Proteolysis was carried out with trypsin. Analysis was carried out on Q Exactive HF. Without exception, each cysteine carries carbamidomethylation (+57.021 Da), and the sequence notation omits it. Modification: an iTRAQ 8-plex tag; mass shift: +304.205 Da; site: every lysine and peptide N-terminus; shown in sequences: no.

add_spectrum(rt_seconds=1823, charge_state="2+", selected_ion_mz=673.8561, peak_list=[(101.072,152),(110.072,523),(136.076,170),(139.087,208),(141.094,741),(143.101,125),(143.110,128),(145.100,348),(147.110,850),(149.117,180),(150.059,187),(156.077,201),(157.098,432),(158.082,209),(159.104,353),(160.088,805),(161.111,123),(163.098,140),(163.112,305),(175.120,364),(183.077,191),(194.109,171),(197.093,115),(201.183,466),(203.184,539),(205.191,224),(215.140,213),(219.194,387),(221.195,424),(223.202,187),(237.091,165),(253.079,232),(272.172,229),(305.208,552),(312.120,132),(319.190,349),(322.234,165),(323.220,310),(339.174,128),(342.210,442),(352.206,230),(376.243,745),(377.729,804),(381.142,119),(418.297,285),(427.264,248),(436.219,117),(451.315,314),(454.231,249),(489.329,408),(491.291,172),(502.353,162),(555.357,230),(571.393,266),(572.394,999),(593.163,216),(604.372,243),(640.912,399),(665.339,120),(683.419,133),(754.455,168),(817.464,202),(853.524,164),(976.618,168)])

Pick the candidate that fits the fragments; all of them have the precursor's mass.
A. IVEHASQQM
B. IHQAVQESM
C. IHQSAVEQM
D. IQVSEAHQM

B

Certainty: 99%
Annotated peaks: 101.07 [Imm-Q], 110.07 [Imm-H], 150.06 [y1], 237.09 [y2], 377.73 [b4^2+], 418.30 [b1], 427.26 [b5^2+], 491.29 [b6^2+], 555.36 [b2], 665.34 [parent-17^2+], 683.42 [b3], 754.46 [b4], 853.52 [b5]